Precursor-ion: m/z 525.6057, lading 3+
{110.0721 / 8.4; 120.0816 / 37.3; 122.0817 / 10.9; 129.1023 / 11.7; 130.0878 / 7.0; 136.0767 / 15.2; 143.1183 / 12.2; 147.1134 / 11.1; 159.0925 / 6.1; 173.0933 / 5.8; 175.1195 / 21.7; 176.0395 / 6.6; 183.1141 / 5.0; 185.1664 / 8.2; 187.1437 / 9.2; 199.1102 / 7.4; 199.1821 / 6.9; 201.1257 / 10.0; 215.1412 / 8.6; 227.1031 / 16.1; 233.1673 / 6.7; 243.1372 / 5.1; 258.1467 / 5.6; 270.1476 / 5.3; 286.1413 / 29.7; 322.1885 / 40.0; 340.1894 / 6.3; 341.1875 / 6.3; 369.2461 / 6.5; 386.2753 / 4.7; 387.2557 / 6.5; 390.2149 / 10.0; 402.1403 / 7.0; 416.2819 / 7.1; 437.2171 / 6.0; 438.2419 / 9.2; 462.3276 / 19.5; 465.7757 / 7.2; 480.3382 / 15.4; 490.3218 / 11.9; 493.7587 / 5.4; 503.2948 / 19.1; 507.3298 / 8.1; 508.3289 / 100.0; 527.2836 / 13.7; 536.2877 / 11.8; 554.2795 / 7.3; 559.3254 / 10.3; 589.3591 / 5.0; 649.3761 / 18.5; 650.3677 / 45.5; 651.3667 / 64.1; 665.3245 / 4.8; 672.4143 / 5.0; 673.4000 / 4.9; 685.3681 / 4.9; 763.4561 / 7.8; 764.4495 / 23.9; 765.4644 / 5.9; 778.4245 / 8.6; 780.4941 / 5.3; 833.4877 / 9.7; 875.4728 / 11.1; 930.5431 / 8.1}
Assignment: AENAC[Carbamidomethyl]VPPFTIEVK
How sure: probable, 90%
Mods: carbamidomethylation on C5 | Formula: C70H111N17O22S | Bond coverage: 4 of 13 | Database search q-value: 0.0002 | Source protein: Glycine amidinotransferase, mitochondrial (GATM, P50440) | Residues: 83-96 | Neutral mass: 1573.795 Da
Annotation:
{110.0721 / 8.4 "none"; 120.0816 / 37.3 "imm F"; 122.0817 / 10.9 "none"; 129.1023 / 11.7 "y1-H2O"; 130.0878 / 7.0 "y1-NH3"; 136.0767 / 15.2 "none"; 143.1183 / 12.2 "none"; 147.1134 / 11.1 "y1"; 159.0925 / 6.1 "none"; 173.0933 / 5.8 "a2"; 175.1195 / 21.7 "none"; 176.0395 / 6.6 "none"; 183.1141 / 5.0 "none"; 185.1664 / 8.2 "none"; 187.1437 / 9.2 "none"; 199.1102 / 7.4 "none"; 199.1821 / 6.9 "none"; 201.1257 / 10.0 "none"; 215.1412 / 8.6 "none"; 227.1031 / 16.1 "none"; 233.1673 / 6.7 "none"; 243.1372 / 5.1 "none"; 258.1467 / 5.6 "none"; 270.1476 / 5.3 "none"; 286.1413 / 29.7 "none"; 322.1885 / 40.0 "none"; 340.1894 / 6.3 "none"; 341.1875 / 6.3 "none"; 369.2461 / 6.5 "none"; 386.2753 / 4.7 "none"; 387.2557 / 6.5 "none"; 390.2149 / 10.0 "none"; 402.1403 / 7.0 "none"; 416.2819 / 7.1 "none"; 437.2171 / 6.0 "none"; 438.2419 / 9.2 "none"; 462.3276 / 19.5 "none"; 465.7757 / 7.2 "y8²⁺"; 480.3382 / 15.4 "none"; 490.3218 / 11.9 "none"; 493.7587 / 5.4 "none"; 503.2948 / 19.1 "none"; 507.3298 / 8.1 "none"; 508.3289 / 100.0 "none"; 527.2836 / 13.7 "none"; 536.2877 / 11.8 "none"; 554.2795 / 7.3 "none"; 559.3254 / 10.3 "none"; 589.3591 / 5.0 "y5"; 649.3761 / 18.5 "none"; 650.3677 / 45.5 "none"; 651.3667 / 64.1 "none"; 665.3245 / 4.8 "none"; 672.4143 / 5.0 "none"; 673.4000 / 4.9 "none"; 685.3681 / 4.9 "none"; 763.4561 / 7.8 "none"; 764.4495 / 23.9 "none"; 765.4644 / 5.9 "none"; 778.4245 / 8.6 "none"; 780.4941 / 5.3 "none"; 833.4877 / 9.7 "y7"; 875.4728 / 11.1 "none"; 930.5431 / 8.1 "y8"}

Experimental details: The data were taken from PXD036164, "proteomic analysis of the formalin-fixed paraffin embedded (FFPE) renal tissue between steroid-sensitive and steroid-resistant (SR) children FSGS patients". Sample origin: Homo sapiens. Sample details: material: kidney biopsy, formalin-fixed paraffin-embedded; clinical group: focal segmental glomerulosclerosis (children). Cleavage enzyme: trypsin. The fragmentation method was HCD, and the measurements were made on Q Exactive HF.